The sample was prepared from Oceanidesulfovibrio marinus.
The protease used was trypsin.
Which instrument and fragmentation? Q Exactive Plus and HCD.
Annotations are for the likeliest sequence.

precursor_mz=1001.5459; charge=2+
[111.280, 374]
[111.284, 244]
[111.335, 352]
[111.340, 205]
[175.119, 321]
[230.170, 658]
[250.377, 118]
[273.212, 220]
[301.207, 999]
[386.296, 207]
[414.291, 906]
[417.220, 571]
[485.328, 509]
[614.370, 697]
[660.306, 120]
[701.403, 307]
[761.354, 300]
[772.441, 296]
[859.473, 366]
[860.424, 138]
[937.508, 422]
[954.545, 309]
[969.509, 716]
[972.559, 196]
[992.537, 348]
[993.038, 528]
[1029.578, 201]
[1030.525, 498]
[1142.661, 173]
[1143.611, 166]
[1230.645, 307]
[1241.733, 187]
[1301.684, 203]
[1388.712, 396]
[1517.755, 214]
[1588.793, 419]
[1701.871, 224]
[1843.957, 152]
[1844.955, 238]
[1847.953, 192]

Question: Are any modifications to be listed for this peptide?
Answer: Modified: yes (a TMT 6/10/11-plex tag on the N-terminus).

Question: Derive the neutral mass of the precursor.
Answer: (m/z − 1.00728) × 2 = 2001.077 Da.

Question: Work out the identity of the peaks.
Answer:
- y1 +R, 175.119
- y4 +GNA, 417.220
- y6 +NE, 660.306
- y7 +T, 761.354
- y8 +V, 860.424
- y10 +GL, 1030.525
- y11 +I, 1143.611
- y12 +S, 1230.645
- y13 +A, 1301.684
- y14 +S, 1388.712
- y15 +E, 1517.755
- y16 +A, 1588.793
- y17 +I, 1701.871
- b1 +(+229.16)-A, 301.207
- b2 +I, 414.291
- b3 +A, 485.328
- b4 +E, 614.370
- b5 +S, 701.403
- b6 +A, 772.441
- b7 +S, 859.473
- b8 +I, 972.559
- b9 +G, 1029.578
- b10 +L, 1142.661
- b11 +V, 1241.733
- b8-H2O, 954.545
- a1, 273.212
- a2, 386.296
- precursor-H2O 2+, 992.537
- precursor-NH3 2+, 993.038
- tag ion, 230.170

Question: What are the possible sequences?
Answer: (+229.16)-AIAESASIGLVTNEGNAR, very high